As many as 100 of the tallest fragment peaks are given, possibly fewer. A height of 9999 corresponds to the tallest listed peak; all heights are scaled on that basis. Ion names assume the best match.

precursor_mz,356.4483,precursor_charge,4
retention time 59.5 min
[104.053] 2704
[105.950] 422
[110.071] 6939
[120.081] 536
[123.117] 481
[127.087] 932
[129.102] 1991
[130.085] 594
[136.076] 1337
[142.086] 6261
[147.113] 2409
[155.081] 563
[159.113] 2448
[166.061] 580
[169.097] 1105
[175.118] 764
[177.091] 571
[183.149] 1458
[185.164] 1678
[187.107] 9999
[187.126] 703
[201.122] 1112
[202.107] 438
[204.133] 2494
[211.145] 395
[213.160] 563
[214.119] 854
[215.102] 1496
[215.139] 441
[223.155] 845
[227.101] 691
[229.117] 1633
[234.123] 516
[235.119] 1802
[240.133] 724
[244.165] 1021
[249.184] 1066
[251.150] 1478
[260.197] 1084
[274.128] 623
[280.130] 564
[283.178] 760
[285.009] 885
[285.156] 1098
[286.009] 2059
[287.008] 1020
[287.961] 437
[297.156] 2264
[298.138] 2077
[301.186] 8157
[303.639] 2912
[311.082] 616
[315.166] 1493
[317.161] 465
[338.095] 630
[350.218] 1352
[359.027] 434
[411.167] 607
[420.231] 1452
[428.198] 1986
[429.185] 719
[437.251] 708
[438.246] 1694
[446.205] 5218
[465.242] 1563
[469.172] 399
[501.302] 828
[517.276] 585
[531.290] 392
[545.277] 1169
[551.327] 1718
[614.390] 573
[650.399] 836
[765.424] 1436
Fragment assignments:
147.11 → y(1)
204.13 → y(2)
301.19 → y(3)
438.25 → y(4)
551.33 → y(5)
650.40 → y(6)
765.42 → y(7)
315.17 → b(2)
446.21 → b(3)
545.28 → b(4)
129.10 → y(1)-H2O
130.09 → y(1)-NH3
187.11 → y(2)-NH3
283.18 → y(3)-H2O
420.23 → y(4)-H2O
297.16 → b(2)-H2O
298.14 → b(2)-NH3
428.20 → b(3)-H2O
429.19 → b(3)-NH3
159.11 → a(1)
517.28 → a(4)
127.09 → int PG-CO
155.08 → int PG
185.16 → int VI-CO
201.12 → int ID-CO
213.16 → int VI
215.10 → int DV
223.16 → int LH-CO
229.12 → int ID
235.12 → int HP
251.15 → int LH
350.22 → int VLH
465.24 → int DVLH
104.05 → imm M
110.07 → imm H
Possible peptides:
  K(cm)QMVIDVLHPGK (confidence 75%)
Neutral mass: 1421.764 Da

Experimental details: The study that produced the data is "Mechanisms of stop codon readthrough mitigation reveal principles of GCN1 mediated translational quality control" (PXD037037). Species listed for the study: Caenorhabditis elegans and Homo sapiens. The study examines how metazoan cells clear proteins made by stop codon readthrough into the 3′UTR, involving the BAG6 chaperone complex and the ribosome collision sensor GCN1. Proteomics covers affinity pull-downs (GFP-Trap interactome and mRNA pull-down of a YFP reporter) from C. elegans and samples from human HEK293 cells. Proteins were cut into peptides with trypsin. Peptides were fragmented with HCD and the spectra were recorded on Q Exactive HF.